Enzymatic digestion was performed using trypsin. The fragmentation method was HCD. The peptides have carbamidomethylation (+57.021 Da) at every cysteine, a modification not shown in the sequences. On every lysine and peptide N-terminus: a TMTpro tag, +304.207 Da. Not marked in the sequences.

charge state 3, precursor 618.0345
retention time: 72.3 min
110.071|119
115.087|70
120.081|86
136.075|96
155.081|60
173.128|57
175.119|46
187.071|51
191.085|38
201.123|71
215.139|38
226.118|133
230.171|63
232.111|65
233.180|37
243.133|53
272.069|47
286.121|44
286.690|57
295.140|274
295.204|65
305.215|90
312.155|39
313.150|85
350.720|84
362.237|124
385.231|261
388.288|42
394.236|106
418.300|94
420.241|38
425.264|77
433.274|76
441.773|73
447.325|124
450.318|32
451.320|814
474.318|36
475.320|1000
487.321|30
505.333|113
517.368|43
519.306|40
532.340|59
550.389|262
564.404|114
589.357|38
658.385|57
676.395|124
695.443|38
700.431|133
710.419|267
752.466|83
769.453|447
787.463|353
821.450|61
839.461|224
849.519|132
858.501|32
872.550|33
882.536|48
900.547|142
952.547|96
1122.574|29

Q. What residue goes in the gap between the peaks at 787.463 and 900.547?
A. The gap is 113.084, which matches leucine or isoleucine (L/I), residue mass 113.084.

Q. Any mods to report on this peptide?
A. No.

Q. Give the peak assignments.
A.
y1 451.320
y2 550.389
y3 710.419
y4 839.461
y5 952.547
b1 362.237
b2 475.320
b4 700.431
b5 787.463
b6 900.547
y4-H2O 821.450
b5-H2O 769.453
b6-H2O 882.536
a2 447.325
a6 872.550
int SI-CO 173.128
int SI 201.123
int IE-CO 215.139
int PQ 226.118
int IE 243.133
int PQS-H2O 295.140
int PQS 313.150
tag ion 305.215

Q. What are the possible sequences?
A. GIPQSIIECVK - secure

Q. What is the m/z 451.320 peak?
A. m/z 451.320 is assigned as y1, that is, the last residue (K), charge 1+.

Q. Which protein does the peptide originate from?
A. Poly(rC)-binding protein 2 (PCBP2, Q15366), residues 150 to 160.

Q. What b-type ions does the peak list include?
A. b1, b2, b4, b5 and b6.